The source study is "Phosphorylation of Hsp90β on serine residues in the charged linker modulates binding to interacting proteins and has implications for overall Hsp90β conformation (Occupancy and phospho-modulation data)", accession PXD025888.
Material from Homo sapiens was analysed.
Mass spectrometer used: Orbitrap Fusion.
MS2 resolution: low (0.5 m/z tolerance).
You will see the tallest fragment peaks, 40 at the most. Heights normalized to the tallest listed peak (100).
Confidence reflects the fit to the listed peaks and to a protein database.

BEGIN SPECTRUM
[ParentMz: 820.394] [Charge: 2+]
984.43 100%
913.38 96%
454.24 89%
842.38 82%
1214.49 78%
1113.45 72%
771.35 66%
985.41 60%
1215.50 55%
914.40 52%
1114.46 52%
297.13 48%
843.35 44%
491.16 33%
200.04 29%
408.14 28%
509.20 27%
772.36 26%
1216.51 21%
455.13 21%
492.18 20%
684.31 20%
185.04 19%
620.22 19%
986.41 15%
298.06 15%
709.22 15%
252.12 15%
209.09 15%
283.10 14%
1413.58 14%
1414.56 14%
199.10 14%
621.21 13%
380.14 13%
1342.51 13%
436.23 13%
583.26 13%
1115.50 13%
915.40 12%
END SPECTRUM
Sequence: EPAQTEAAASTEPATR[+10.0083], probability 99%
Modifications: a heavy SILAC label on R16 | Monoisotopic mass: 1638.7725 Da | Explained intensity: 81% | Measured neutral mass: 1638.773 Da
Marked peaks: y10+ (984.43), y9+ (913.38), y4+ (454.24), y8+ (842.38), y12+ (1214.49), y11+ (1113.45), y7+ (771.35), y10+ iso1 (985.41), y12+ iso1 (1215.50), y9+ iso1 (914.40), y11+ iso1 (1114.46), y8+ iso1 (843.35), b4-H2O+ (408.14), b5-H2O+ (509.20), y7+ iso1 (772.36), y4+ iso1 (455.13), y6+ (684.31), y1+ (185.04), b3+ (298.06), b7-H2O+ (709.22), b2-H2O+ (209.09), y14+ (1413.58), y14+ iso1 (1414.56), a2+ (199.10), y13+ (1342.51), y4-H2O+ (436.23), y5+ (583.26)